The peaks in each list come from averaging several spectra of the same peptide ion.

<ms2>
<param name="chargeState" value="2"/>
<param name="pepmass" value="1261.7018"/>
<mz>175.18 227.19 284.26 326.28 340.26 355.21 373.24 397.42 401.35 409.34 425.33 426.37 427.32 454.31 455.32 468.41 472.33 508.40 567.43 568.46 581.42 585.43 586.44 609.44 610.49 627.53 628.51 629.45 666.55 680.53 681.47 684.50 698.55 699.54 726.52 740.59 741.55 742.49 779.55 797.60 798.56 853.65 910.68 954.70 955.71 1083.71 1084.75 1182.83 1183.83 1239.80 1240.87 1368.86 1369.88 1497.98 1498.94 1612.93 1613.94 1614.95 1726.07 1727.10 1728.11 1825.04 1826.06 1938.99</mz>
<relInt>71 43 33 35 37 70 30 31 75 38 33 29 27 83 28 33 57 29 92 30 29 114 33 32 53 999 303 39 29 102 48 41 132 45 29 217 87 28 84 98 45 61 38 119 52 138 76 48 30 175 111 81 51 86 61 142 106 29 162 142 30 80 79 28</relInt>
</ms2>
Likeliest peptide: AAETVLLVIDEEGVETLIPELLR
Posterior probability: 99%
Mods: none
Molecular formula: C113H192N26O38
Bond coverage: 17 of 22
Order not shown by the fragments: A1-T4, P19-E20
Assignments: 175.18 [y1] | 355.21 [b4-H2O] | 373.24 [b4] | 401.35 [y3] | 454.31 [b5-H2O] | 472.33 [b5] | 567.43 [b6-H2O] | 568.46 [b6-H2O isotope] | 585.43 [b6] | 586.44 [b6 isotope] | 609.44 [y5-H2O] | 610.49 [y5-NH3] | 627.53 [y5] | 628.51 [y5 isotope] | 680.53 [b7-H2O] | 698.55 [b7] | 699.54 [b7 isotope] | 740.59 [y6] | 741.55 [y6 isotope] | 779.55 [b8-H2O] | 797.60 [b8] | 798.56 [b8 isotope] | 853.65 [y7] | 910.68 [b9] | 954.70 [y8] | 955.71 [y8 isotope] | 1083.71 [y9] | 1084.75 [y9 isotope] | 1182.83 [y10] | 1183.83 [y10 isotope] | 1239.80 [y11] | 1240.87 [y11 isotope] | 1368.86 [y12] | 1369.88 [y12 isotope] | 1497.98 [y13] | 1498.94 [y13 isotope] | 1612.93 [y14] | 1613.94 [y14 isotope] | 1726.07 [y15] | 1727.10 [y15 isotope] | 1825.04 [y16] | 1826.06 [y16 isotope]

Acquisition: Organism(s): Zea mays. Peptide fragmentation: HCD. Fragment masses are of low resolution, good to about 0.5 m/z.